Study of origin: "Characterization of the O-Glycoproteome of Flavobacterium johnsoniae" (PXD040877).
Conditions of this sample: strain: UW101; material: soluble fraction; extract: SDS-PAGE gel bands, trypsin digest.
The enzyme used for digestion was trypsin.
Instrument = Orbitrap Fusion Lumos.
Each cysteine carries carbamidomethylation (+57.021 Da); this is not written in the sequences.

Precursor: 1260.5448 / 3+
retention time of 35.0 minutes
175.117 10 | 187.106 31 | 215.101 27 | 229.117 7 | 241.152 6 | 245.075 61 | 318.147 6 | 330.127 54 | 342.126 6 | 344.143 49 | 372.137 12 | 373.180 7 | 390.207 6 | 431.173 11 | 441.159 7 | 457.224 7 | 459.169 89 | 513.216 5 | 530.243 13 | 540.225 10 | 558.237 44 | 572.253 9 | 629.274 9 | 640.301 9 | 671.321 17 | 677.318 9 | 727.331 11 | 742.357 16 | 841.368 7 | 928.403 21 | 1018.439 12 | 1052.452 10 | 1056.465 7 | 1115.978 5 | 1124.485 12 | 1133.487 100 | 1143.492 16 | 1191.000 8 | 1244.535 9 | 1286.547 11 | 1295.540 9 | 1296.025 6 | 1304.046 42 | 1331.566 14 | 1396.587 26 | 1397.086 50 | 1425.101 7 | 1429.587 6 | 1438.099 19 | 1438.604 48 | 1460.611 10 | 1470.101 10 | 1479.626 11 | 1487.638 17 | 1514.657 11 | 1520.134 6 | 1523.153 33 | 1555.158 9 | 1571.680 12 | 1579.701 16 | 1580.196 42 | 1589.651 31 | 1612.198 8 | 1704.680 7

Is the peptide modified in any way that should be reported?
Yes - oxidation on M9.

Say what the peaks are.
175.12 is y1, 390.21 is y3, 640.30 is y5, 727.33 is y6, 841.37 is y7, 928.40 is y8, 1056.47 is y9, 1143.49 is y10, 572.25 is y10++, 1244.54 is y11, 1331.57 is y12, 1460.61 is y13, 1589.65 is y14, 1704.68 is y15, 1133.49 is y19++, 1191.00 is y20++, 1304.05 is y22++, 1396.59 is y24++, 1470.10 is y25++, 1555.16 is y27++, 215.10 is b2, 330.13 is b3, 459.17 is b4, 558.24 is b5, 671.32 is b6, 742.36 is b7, 1514.66 is b14, 373.18 is y3-NH3, 1124.49 is y19-H2O++, 1295.54 is y22-NH3++, 1438.10 is y25-CH4SO++, 1523.15 is y27-CH4SO++, 441.16 is b4-H2O, 540.23 is b5-H2O, 187.11 is a2, 431.17 is a4, 530.24 is a5, 229.12 is internal EV, 245.08 is internal DE, 318.15 is internal AVM[Oxidation], 342.13 is internal PED, 344.14 is internal VDE, 457.22 is internal DEVI, 1397.09 is y24++ isotope, 1438.60 is y25-CH4SO++ isotope

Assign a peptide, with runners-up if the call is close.
DVDEVIAVM[Oxidation]GQPEDYRIEDEESTSQSNSSYNTR, very high

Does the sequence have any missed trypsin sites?
The sequence shows 1: after R16.